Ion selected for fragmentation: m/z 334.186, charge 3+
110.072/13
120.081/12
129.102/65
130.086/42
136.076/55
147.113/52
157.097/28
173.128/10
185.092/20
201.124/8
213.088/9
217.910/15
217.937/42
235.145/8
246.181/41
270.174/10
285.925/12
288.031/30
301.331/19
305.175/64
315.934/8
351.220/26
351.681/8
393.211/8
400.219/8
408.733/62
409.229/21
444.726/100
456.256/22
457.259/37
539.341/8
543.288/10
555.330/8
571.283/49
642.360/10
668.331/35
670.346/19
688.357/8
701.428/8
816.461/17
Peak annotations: 147.113 [y1 +K], 246.181 [y2 +V], 701.428 [y6], 351.220 [y6++], 816.461 [y7 +D], 408.733 [y7++], 457.259 [y8++ +P], 305.175 [y8+++], 185.092 [b2 +SP], 129.102 [y1-H2O], 130.086 [y1-NH3], 400.219 [y7-NH3++], 157.097 [a2], 456.256 [internal GRIE]
Hits:
#1 SPDGRIEVK, high
Cleavages seen: 5 of 8; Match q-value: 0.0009; Order not shown by the fragments: G4-E7

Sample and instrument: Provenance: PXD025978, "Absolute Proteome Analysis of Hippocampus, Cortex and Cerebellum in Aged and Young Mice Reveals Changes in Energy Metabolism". This one is from Mus musculus. Label-free total protein approach proteomics comparing young (1 month) and aged (22 month) mouse brains. Hippocampus, frontal cortex and cerebellum from five animals per age group were analysed to assess age-related changes in energy metabolism and neurotransmission proteins. Recorded for this sample: strain: C57BL/10J; extract: SDS lysate, MED FASP LysC and trypsin digest. Proteolysis: trypsin. MS/MS on Q Exactive HF, fragmentation by HCD.